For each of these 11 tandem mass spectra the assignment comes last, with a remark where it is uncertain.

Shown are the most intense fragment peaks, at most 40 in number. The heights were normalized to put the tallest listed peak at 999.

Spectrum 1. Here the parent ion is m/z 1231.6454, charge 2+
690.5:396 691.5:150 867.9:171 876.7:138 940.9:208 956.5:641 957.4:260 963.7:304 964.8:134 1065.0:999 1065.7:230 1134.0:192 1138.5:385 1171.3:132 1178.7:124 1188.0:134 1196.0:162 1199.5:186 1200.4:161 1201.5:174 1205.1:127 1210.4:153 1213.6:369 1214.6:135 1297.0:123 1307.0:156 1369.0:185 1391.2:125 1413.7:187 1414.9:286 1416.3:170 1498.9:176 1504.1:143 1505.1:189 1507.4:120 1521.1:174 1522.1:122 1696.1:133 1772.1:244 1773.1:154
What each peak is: y22(2+) (1138.5)
Putative IDs:
* WYSHITGLIESSFPGSPVGVSLK selected as M+1 50%
* another sequence or form 50%

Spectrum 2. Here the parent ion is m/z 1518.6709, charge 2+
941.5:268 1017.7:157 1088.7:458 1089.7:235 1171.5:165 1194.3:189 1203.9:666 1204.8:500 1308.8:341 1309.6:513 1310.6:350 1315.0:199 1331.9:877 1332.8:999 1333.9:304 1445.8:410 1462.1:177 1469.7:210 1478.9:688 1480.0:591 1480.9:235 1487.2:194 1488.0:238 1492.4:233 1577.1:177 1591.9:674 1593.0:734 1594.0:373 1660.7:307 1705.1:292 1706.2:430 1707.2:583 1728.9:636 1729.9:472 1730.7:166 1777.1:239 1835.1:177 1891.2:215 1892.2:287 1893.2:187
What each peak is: y7 (941.5), y8 (1088.7), y9 (1203.9), y11 (1331.9), y12 (1478.9), y13 (1591.9), y14 (1705.1), y16 (1891.2), b9 (1017.7), b12 (1332.8), b13 (1445.8), b15 (1706.2), y8 iso1 (1089.7), y9 iso1 (1204.8), b12 iso1 (1333.9), y12 iso1 (1480.0), y13 iso1 (1593.0), y16 iso1 (1892.2)
Putative IDs:
* SW[Dioxidation]IAEDALVEDALLM[Oxidation]GADFYETDEER 35%
* another sequence or form 65%

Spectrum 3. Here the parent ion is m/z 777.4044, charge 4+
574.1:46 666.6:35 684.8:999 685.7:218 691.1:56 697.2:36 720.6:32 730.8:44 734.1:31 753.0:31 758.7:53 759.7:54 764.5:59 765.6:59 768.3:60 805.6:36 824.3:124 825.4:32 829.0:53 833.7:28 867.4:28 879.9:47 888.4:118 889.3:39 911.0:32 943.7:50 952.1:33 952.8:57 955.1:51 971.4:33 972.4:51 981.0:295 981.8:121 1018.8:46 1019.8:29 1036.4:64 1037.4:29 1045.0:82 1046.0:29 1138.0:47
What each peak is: y14(2+) (824.3), y16(2+) (952.1), y17(2+) (981.0), y18(2+) (1045.0), y15(2+) or b17(2+) (888.4)
Putative IDs:
* IMIHQPLGGAQGQQSDIEIQANEILHHK selected as M+1 45%
* IMIHQPLGGAQGQQSDIEIQAN[Deamidated]EILHHK 10%
* another sequence or form 45%
The 1 Da shift has two readings: isotope or deamidation.

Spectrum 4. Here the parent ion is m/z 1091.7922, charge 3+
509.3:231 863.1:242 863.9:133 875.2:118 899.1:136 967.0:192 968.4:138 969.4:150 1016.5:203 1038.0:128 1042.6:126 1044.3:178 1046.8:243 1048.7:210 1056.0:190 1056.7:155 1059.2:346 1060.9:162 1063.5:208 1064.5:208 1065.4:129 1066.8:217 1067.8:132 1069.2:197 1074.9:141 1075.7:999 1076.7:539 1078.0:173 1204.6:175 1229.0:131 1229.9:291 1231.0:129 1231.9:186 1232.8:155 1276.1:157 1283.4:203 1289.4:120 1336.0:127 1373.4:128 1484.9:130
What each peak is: y4 (509.3), y10 (1075.7), y11 (1204.6), b10 (969.4), b11 (1056.7), b17 (1484.9), b21(2+) (899.1), b28(2+) (1231.9), b31-18(2+) (1373.4), y10 iso1 (1076.7)
Putative IDs:
* EAAPEDPASTSGGGEAGPSAGAAEEPPAEATPM[Oxidation]DM selected as M+2 35%
* EAAPEDPASTSGGGEAGPSAGAAEEPPAEATPMDM[Oxidation] selected as M+2 20%
* another sequence or form 45%
Same sequence; the site is what is uncertain.

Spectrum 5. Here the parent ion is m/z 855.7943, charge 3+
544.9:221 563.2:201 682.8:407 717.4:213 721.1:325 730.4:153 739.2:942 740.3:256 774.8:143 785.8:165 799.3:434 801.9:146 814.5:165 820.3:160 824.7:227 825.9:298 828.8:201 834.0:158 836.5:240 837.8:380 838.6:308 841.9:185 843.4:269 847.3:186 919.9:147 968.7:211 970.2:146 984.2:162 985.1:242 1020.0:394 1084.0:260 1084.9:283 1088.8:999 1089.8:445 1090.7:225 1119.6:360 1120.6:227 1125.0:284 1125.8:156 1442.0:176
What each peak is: y15 (1442.0), y16(2+) (799.3), y20(2+) (1020.0), y22(2+) (1119.6), b9 (968.7), b10(2+) (563.2), b13(2+) (682.8), b14(2+) (739.2), b14-18(2+) (730.4), b16-18(2+) (843.4)
Putative IDs:
* TLLAQAELQRPAALPEADAVTSN[Deamidated]GK 20%
* TLLAQAELQ[Deamidated]RPAALPEADAVTSNGK 15%
* another sequence or form 65%
Same sequence; the site is what is uncertain.

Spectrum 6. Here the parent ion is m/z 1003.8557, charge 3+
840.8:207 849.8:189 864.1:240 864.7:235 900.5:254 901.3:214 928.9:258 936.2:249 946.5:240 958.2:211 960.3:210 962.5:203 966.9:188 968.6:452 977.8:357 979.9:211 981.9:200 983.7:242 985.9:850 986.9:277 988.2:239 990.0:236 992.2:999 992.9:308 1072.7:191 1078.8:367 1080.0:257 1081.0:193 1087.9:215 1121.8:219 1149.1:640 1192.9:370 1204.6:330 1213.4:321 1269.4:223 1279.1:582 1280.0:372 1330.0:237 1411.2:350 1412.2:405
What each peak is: y11 (1121.8), y17(2+) (928.9), y21(2+) (1149.1), y23(2+) (1269.4), b21(2+) (1204.6)
Putative IDs:
* QTELLQHTTTIYLHHAVADYAEALAAK selected as M+1 50%
* another sequence or form 50%

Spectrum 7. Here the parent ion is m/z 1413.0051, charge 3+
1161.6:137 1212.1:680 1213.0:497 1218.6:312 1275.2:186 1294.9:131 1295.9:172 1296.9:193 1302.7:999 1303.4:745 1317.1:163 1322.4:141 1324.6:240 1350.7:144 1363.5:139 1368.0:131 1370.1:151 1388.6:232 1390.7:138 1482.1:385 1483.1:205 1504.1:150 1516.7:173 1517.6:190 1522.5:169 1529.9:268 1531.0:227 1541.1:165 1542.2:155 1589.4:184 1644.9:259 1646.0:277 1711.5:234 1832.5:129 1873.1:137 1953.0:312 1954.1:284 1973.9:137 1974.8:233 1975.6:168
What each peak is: y23(2+) (1218.6), y24(2+) (1275.2), y25(2+) (1324.6), y28(2+) (1482.1), y30(2+) (1589.4), y32(2+) (1711.5), y34(2+) (1832.5), b10 (1161.6), y29-18(2+) (1529.9), y31-18(2+) (1644.9)
Putative IDs:
* MDVIDLEDETIDAEVLSSM[Oxidation]AVTNEHFQTALGTSN[Deamidated]PSALR 20%
* MDVIDLEDETIDAEVLSSM[Oxidation]AVTN[Deamidated]EHFQTALGTSNPSALR 15%
* MDVIDLEDETIDAEVLSSM[Oxidation]AVTNEHFQ[Deamidated]TALGTSNPSALR 10%
* another sequence or form 55%
Same sequence; the site is what is uncertain.

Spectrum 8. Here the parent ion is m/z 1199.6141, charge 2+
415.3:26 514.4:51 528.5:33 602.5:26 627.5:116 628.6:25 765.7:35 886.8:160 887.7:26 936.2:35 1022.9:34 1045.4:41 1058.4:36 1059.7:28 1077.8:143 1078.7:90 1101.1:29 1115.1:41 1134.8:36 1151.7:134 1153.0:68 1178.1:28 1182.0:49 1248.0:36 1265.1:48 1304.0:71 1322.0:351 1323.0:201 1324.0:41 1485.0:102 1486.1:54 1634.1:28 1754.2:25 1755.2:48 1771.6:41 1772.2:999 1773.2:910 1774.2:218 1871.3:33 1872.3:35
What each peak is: y5 (602.5), y6 (765.7), y8 (1022.9), y9 (1151.7), y10 (1265.1), y11 (1322.0), y12 (1485.0), y14 (1772.2), y15 (1871.3), y15(2+) (936.2), y17(2+) (1058.4), y18(2+) (1115.1), b5 (528.5), b6 (627.5), b9 (1077.8), b14 (1634.1), y11-18 (1304.0), y14-18 (1754.2), y14-17 (1755.2), b9-18 (1059.7), y14(2+) or a8 (886.8), b6 iso1 (628.6), b9 iso1 (1078.7), y11 iso1 (1323.0), y12 iso1 (1486.1), y14 iso1 (1773.2), y15 iso1 (1872.3)
Putative IDs:
* AVIDEVPW[Trp->Kynurenin]YGLEQEYTLLQK 45%
* AVIDEVPW[Trp->Kynurenin]YGIEQEYTLLQK 45%
The I/L forms fit the peaks equally well.

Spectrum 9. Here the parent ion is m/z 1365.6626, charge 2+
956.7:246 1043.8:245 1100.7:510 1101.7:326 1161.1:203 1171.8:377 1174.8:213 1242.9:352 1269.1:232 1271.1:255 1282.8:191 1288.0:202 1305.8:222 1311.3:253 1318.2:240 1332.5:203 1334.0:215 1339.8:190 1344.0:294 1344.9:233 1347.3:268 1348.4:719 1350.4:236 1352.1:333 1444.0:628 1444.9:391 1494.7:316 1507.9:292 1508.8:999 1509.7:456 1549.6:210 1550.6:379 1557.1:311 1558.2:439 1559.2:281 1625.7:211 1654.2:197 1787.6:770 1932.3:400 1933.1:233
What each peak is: y7 (956.7), y9 (1100.7), y10 (1171.8), y11 (1242.9), y13 (1444.0), y14 (1557.1), y17 (1932.3), b11 (1174.8), b12 (1288.0), y12-17 (1339.8), y8 or b10-18 (1043.8), y9 iso1 (1101.7), y13 iso1 (1444.9), y17 iso1 (1933.1)
Putative IDs:
* AGLDTQ[Deamidated]LVFDIISNAAGSSWM[Oxidation]FVDR 55%
* AGLDTQLVFDIISNAAGSSWM[Oxidation]FVDR selected as M+1 5%
* another sequence or form 40%

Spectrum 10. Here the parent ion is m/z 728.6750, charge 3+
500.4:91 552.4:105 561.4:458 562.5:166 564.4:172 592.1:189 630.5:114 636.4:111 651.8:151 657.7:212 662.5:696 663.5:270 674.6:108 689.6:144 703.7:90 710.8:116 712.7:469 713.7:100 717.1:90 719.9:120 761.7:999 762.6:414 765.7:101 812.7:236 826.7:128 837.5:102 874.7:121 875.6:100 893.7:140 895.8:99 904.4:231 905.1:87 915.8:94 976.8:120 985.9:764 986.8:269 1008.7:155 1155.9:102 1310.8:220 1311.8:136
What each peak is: y4 (561.4), y5 (662.5), y6 (761.7), y7 (874.7), y11(2+) (674.6), y16(2+) (904.4), y17(2+) (985.9), b5 (564.4), b8 (837.5), b11(2+) (592.1), b13(2+) (712.7), b15(2+) (812.7), y4 iso1 (562.5), y5 iso1 (663.5), y6 iso1 (762.6)
Putative IDs:
* DVYGEDSATEDQLVTPW[Trp->Kynurenin]VR 85%
* another sequence or form 15%
Mods: oxidation to kynurenine on W17 | Molecular formula: C94H142N24O36 | Calculated monoisotopic mass: 2183.0019 Da

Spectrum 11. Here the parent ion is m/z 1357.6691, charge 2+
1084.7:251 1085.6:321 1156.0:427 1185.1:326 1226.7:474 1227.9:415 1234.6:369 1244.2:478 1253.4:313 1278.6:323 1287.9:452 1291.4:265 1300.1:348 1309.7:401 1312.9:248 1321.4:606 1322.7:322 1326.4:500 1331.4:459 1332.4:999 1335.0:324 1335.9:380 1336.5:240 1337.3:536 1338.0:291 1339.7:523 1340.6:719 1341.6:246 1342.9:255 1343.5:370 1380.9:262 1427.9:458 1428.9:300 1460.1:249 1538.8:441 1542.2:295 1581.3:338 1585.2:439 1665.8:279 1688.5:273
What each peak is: y9 (1084.7), y11 (1226.7), y12 (1340.6), y13 (1427.9), y24-18(2+) (1312.9), y12 iso1 (1341.6), y13 iso1 (1428.9)
Putative IDs:
* AGLDTQLVFDIISNAAGSSWMFVDR selected as M+1 65%
* IGALHRSWTMRLYSTGSNASGEYR selected as M+1 10%
* another sequence or form 25%
More than one sequence is compatible with the scan.

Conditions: The biological material was derived from Selaginella moellendorffii. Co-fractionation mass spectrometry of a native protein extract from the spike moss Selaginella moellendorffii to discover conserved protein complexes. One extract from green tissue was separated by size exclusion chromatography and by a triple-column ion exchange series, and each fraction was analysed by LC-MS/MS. Cleavage enzyme: trypsin. Spectra from Orbitrap Fusion Lumos. Fragments were measured at unit resolution, so match them within 0.5 m/z.